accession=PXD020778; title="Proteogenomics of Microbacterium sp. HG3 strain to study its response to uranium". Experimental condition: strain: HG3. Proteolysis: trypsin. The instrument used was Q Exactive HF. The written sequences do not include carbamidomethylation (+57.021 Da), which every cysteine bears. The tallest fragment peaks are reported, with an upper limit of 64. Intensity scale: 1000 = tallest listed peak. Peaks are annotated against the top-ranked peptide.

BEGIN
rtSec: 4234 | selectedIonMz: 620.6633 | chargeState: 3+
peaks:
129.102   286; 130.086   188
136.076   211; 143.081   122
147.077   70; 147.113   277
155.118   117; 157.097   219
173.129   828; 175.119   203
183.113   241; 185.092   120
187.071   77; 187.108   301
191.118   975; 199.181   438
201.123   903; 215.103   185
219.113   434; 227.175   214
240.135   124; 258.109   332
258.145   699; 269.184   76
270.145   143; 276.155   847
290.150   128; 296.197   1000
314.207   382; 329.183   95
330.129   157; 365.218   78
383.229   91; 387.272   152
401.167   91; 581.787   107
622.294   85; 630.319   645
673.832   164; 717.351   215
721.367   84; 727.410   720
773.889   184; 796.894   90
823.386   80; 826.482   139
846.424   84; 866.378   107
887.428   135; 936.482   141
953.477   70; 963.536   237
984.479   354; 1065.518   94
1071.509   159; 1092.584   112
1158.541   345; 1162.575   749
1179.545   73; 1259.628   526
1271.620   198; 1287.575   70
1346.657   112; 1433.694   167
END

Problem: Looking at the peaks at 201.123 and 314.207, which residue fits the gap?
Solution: Peak-to-peak difference 113.084; matches leucine or isoleucine (L/I), residue mass 113.084.

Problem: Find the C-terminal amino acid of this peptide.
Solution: Lysine, symbol K.

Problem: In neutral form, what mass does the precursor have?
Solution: In daltons, 1858.968, from (m/z − 1.00728) × 3.

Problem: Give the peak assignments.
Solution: 147.11 [y1+]; 276.16 [y2+]; 823.39 [y6+]; 936.48 [y7+]; 1065.52 [y8+]; 1162.58 [y9+]; 581.79 [y9++]; 1259.63 [y10+]; 630.32 [y10++]; 1346.66 [y11+]; 673.83 [y11++]; 1433.69 [y12+]; 717.35 [y12++]; 773.89 [y13++]; 201.12 [b2+]; 314.21 [b3+]; 129.10 [y1-H2O+]; 130.09 [y1-NH3+]; 258.15 [y2-H2O+]; 183.11 [b2-H2O+]; 296.20 [b3-H2O+]; 173.13 [a2+]; 157.10 [internal SP-CO]; 185.09 [internal SP]; 199.18 [internal IL-CO]; 227.18 [internal IL]

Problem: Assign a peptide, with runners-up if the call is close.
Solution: LSILSSPPELREFDEK (99%)

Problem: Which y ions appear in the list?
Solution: y1, y2, y6, y7, y8, y9, y10, y11, y12 and y13.

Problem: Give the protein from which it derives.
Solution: NDP-hexose 4-ketoreductase (NS220_05390, A0A147EZZ6, Microbacterium testaceum), residues 413 to 428 (not unique: other genes encoding it, 5).

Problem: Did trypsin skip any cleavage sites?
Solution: Missed cleavages: 1; C-terminal to R11.